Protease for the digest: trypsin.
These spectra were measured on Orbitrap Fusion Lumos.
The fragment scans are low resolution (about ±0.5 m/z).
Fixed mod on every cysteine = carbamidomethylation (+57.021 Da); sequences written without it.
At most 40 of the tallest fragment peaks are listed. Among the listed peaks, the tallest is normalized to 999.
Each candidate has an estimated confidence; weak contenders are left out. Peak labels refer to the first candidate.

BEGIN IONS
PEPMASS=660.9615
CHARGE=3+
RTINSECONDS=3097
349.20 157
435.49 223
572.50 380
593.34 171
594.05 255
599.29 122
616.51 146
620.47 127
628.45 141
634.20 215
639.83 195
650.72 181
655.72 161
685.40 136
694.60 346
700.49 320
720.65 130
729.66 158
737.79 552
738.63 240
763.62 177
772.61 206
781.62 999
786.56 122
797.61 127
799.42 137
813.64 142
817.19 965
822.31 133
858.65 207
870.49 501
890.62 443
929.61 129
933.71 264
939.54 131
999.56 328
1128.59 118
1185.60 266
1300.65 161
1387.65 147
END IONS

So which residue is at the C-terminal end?
The residue is arginine (R).

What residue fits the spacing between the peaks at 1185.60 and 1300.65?
It works out to 115.05, which fits aspartate (D) (residue mass 115.03).

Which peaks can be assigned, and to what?
* 349.20 = b3
* 435.49 = y3
* 572.50 = y4
* 593.34 = y10 2+
* 650.72 = y11 2+
* 685.40 = y12-H2O 2+
* 694.60 = y12 2+
* 700.49 = y5
* 737.79 = y13 2+
* 772.61 = y14-H2O 2+
* 781.62 = y14 2+
* 813.64 = y6
* 817.19 = y15 2+
* 870.49 = y7
* 890.62 = y16 2+
* 999.56 = y8
* 1128.59 = y9
* 1185.60 = y10
* 1300.65 = y11
* 1387.65 = y12

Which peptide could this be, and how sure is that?
NSM[Oxidation]ASSSDGEEGLQHFLR
Estimated confidence: almost certain

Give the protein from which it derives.
Popeye domain-containing protein 1 isoform X1 (POPDC1, A0A6J0SH70), residues 293 to 310.

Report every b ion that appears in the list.
b3.

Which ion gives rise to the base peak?
m/z 781.62: y14 2+, the last 14 residues (SSSDGEEGLQHFLR), charge 2+.